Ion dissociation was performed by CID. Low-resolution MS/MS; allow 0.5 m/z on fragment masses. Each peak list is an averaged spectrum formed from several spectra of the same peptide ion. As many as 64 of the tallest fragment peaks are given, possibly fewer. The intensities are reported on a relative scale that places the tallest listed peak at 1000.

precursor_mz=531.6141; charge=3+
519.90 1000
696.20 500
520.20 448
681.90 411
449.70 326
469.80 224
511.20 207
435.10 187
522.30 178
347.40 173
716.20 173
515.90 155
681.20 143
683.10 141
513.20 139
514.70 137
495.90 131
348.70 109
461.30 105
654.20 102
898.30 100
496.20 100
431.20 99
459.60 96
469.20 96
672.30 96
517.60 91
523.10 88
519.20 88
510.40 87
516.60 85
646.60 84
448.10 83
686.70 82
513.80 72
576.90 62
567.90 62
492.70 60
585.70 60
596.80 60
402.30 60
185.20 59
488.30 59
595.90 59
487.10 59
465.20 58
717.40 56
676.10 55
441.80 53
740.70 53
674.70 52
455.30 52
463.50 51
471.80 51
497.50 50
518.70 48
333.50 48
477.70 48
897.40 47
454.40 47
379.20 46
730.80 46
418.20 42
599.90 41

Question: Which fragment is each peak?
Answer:
b2+	185.20
y6++	348.70
y4-NH3+	431.20
y4+	448.10
b9++	449.70
y8++	469.80
y9++	519.90
y10++	576.90
y6+	696.20
b9+	897.40

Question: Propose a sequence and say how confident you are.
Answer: AIANAITLEFTDGTR (prob. 98%)